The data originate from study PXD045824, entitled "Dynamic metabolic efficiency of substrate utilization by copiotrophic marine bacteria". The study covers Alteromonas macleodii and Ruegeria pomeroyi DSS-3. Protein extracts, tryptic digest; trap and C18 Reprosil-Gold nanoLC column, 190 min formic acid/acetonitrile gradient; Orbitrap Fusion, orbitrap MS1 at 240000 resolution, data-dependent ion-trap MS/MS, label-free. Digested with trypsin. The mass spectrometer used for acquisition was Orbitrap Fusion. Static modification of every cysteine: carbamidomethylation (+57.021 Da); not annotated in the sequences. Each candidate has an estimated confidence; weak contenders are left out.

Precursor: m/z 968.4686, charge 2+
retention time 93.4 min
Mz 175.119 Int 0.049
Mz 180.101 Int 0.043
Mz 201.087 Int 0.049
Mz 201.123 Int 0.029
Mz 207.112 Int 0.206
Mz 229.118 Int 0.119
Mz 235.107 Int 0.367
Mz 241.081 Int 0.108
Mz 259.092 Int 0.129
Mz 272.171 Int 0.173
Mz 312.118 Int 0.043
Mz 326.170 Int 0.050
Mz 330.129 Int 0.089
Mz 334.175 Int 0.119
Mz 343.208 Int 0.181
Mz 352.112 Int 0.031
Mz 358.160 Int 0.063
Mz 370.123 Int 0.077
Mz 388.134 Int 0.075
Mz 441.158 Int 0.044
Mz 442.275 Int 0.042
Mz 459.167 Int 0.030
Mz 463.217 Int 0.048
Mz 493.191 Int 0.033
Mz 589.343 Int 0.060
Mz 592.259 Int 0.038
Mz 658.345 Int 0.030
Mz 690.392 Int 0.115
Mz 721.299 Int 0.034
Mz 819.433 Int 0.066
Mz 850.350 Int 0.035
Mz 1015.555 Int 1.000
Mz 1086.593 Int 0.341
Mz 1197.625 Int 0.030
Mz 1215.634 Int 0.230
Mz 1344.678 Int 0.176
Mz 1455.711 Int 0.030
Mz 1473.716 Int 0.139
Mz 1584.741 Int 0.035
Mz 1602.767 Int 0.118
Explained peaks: 175.119 -> y1; 201.087 -> internal EA; 201.123 -> internal VE-CO; 207.112 -> a2; 229.118 -> internal VE; 235.107 -> b2; 241.081 -> internal EE-H2O; 259.092 -> internal EE; 272.171 -> y2; 312.118 -> internal EEA-H2O; 326.170 -> internal PVE; 330.129 -> internal EEA; 334.175 -> b3; 343.208 -> y3; 358.160 -> internal VEE; 370.123 -> internal EEE-H2O; 388.134 -> internal EEE; 442.275 -> y4; 463.217 -> b4; 589.343 -> y5; 592.259 -> b5; 690.392 -> y6; 721.299 -> b6; 819.433 -> y7; 850.350 -> b7; 1015.555 -> y9; 1086.593 -> y10; 1197.625 -> y11-H2O; 1215.634 -> y11; 1344.678 -> y12; 1455.711 -> y13-H2O; 1473.716 -> y13; 1584.741 -> y14-H2O; 1602.767 -> y14
Peptide call: AYVEEEEAPVETFVAPR, 99%
Modified residues: none | Intensity explained: 95% | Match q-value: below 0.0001 | Protein match: Cell division protein FtsZ (ftsZ, Q5LU54) | Order not shown by the fragments: A1-Y2, P9-V10